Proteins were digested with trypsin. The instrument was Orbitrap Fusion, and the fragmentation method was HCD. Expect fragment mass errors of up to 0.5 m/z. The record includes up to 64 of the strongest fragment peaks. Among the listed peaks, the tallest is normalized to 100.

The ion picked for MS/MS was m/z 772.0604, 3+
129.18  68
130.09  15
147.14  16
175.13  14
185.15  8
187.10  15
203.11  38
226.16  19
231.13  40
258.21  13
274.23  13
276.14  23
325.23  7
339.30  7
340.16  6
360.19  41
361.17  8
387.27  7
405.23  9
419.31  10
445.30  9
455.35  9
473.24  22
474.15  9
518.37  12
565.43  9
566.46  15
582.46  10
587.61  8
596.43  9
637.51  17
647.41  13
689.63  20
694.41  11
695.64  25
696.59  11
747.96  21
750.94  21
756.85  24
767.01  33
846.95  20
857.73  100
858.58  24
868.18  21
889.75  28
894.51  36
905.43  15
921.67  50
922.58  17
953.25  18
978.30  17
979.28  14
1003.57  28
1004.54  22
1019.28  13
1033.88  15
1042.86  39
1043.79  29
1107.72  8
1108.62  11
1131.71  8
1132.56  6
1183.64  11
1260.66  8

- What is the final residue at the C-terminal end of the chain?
  K, that is, lysine.

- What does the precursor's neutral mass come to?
  2313.159 Da, which is the difference m/z − 1.00728 multiplied by 3.

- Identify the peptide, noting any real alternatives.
  #1 TEELKPQVEEKNLEELEEK, firm, 99%

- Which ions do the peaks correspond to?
  y14++ = 857.73, y1-H2O = 129.18, y15++ = 921.67, b3 = 360.19, b2 = 231.13, y17++ = 1042.86, a2 = 203.11, y8 = 1003.57, y11++ or y17+++ = 695.64, y2 = 276.14, b4 = 473.24, y8 isotope = 1004.54, y16++ = 978.30, y1 = 147.14, y9++ = 566.46, y5 = 647.41, y2-H2O = 258.21, y4 = 518.37, b10 = 1183.64, y3 = 405.23, a4 or y7++ = 445.30, b4 isotope = 474.15, y9 = 1131.71, y10 = 1260.66, b3 isotope = 361.17, y3-H2O = 387.27, y9 isotope = 1132.56

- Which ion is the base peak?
  m/z 857.73 represents y14++, namely the last 14 residues (PQVEEKNLEELEEK), charge 2+.